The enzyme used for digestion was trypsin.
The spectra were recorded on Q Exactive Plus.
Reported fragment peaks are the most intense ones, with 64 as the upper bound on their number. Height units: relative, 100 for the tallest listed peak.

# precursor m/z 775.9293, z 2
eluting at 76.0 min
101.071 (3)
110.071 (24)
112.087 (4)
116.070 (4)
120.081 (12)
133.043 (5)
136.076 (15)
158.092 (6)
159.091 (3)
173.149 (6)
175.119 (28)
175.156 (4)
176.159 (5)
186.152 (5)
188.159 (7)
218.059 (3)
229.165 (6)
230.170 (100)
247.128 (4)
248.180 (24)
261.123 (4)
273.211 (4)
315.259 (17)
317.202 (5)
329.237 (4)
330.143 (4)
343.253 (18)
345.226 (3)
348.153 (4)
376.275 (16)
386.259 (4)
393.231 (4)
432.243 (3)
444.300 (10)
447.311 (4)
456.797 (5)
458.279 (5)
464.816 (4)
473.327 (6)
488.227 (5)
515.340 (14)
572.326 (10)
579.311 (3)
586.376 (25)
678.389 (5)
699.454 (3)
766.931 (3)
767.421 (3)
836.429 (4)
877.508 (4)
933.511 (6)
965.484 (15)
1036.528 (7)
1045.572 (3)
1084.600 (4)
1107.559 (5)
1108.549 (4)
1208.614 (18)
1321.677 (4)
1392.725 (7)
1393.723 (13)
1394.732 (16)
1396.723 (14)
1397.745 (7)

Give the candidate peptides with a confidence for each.
- [TMT6plex]-ITAAPYSLC[Carbamidomethyl]GLR | 0.99

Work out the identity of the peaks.
y(1) 175.12 | y(3) 345.23 | y(8) 965.48 | y(9) 1036.53 | y(10) 1107.56 | y(11) 1208.61 | b(1) 343.25 | b(2) 444.30 | b(3) 515.34 | b(4) 586.38 | y(1)-NH3 158.09 | y(4)-NH3 488.23 | a(1) 315.26 | parent-H2O++ 766.93 | parent-NH3++ 767.42 | int(PYS-H2O) 330.14 | int(PYS) 348.15 | imm. R-NH3 112.09 | imm. C(cam) 133.04 | imm. Y 136.08 | intact tag 230.17

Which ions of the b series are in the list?
b1, b2, b3 and b4.

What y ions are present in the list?
y1, y3, y8, y9, y10 and y11.

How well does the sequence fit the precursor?
m/z (calc) = 775.9317; error = -3.2 ppm.